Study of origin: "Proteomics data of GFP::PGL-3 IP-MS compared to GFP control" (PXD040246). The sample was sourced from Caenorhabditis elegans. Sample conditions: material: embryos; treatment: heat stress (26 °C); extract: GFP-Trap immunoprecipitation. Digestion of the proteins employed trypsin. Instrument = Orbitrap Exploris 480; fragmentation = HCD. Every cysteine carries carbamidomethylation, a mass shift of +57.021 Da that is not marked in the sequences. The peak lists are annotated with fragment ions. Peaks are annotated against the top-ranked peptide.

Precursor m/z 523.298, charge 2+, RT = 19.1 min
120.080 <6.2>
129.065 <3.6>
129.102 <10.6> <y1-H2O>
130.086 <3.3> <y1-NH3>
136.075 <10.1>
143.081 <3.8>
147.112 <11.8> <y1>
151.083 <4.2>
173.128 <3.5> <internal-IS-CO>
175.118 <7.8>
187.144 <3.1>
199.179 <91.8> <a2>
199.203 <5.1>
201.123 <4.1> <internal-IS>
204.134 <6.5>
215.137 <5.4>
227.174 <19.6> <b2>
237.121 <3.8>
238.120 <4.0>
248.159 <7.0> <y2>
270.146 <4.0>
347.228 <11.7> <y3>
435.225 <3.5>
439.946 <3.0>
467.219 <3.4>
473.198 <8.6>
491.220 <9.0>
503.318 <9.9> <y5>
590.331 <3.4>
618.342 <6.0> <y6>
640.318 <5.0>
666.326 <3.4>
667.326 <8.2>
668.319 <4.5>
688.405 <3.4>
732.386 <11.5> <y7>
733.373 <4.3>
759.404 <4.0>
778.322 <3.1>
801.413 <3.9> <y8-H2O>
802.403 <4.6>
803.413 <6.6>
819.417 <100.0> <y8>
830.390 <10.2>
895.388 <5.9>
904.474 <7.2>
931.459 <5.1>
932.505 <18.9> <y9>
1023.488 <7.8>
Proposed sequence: IISNDGVVTK
Estimated probability: 99%
Could also be: none
Modified residues: none | Monoisotopic mass: 1044.5815 Da | Bonds covered: 8 of 9 | Organism: Caenorhabditis elegans | Precursor neutral mass: 1044.581 Da